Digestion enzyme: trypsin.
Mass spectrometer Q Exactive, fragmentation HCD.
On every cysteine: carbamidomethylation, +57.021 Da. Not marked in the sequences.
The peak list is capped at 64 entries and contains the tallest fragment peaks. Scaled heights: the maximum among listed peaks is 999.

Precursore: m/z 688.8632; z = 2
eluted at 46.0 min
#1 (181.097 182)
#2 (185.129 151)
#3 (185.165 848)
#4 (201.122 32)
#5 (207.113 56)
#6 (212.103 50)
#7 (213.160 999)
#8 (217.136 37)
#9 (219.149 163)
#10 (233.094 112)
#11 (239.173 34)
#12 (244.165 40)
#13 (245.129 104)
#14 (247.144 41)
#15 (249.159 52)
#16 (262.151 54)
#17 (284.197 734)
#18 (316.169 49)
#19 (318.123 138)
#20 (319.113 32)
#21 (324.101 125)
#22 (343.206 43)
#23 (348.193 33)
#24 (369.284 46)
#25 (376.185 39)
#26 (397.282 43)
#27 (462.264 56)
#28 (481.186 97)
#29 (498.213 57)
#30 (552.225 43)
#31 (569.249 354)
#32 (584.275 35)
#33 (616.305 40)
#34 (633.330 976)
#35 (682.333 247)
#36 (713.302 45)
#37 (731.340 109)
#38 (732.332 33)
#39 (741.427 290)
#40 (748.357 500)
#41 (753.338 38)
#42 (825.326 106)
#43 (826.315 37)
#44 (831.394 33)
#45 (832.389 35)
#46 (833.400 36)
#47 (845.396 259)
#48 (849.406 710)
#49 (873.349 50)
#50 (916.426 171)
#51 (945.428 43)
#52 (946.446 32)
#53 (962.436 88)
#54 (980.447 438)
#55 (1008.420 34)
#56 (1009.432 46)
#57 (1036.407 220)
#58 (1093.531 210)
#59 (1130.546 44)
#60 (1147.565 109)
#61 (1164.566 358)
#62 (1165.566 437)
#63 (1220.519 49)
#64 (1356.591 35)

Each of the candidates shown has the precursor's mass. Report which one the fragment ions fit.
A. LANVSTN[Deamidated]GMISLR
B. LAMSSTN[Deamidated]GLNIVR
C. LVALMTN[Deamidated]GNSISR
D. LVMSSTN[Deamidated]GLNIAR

The answer is C. In terms of matched b and y ions, the counts are 1 for A, 2 for B, 11 for C and 2 for D.

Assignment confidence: 0.99
Ions assigned: b2 = 213.160 | y6 = 633.330 | a2 = 185.165 | b3 = 284.197 | y8 = 849.406 | y7 = 748.357 | y9 = 980.447 | y11 isotope = 1165.566 | y11 = 1164.566 | y10 = 1093.531 | int AL = 185.129 | int MT = 233.094 | y9-H2O = 962.436 | y4 = 462.264 | y2 = 262.151 | int ALM = 316.169 | a4 = 369.284 | b4 = 397.282 | y6-NH3 = 616.305 | y8-H2O = 831.394 | int SI = 201.122